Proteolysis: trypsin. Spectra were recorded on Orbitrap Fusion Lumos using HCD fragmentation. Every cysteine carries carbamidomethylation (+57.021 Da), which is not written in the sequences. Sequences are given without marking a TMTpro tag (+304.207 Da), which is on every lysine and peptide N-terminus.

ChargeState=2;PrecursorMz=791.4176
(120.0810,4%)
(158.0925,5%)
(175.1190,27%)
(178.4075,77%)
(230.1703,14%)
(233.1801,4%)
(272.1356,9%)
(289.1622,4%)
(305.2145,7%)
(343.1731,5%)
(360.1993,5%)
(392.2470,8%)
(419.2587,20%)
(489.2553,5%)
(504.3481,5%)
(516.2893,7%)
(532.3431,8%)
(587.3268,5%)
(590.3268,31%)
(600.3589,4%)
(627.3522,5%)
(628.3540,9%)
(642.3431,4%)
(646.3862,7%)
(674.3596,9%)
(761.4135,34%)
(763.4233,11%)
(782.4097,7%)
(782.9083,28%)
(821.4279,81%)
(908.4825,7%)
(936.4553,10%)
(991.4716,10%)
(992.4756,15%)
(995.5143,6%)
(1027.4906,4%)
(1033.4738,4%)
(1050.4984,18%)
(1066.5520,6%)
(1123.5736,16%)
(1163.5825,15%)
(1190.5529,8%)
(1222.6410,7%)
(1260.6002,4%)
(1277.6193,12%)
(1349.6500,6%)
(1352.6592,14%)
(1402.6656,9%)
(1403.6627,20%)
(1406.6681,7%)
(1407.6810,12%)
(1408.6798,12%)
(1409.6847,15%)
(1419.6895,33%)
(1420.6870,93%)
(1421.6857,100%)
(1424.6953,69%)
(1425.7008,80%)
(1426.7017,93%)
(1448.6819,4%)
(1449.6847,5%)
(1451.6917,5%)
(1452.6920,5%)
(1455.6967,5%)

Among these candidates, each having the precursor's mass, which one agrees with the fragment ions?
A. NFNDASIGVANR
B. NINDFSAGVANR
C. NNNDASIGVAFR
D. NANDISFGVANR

NINDFSAGVANR, labeled B. Matched b and y ions by option: 9 for A, 19 for B, 3 for C and 9 for D.

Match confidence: confident
Matched peaks:
175.1190 → y1
289.1622 → y2
360.1993 → y3
516.2893 → y5
587.3268 → y6
674.3596 → y7
821.4279 → y8
936.4553 → y9
1050.4984 → y10
1163.5825 → y11
419.2587 → b1
532.3431 → b2
646.3862 → b3
761.4135 → b4
908.4825 → b5
995.5143 → b6
1066.5520 → b7
1123.5736 → b8
1222.6410 → b9
158.0925 → y1-NH3
272.1356 → y2-NH3
343.1731 → y3-NH3
1033.4738 → y10-NH3
504.3481 → a2
782.4097 → prec-H2O^2
782.9083 → prec-NH3^2
120.0810 → imm(F)
305.2145 → cleaved tag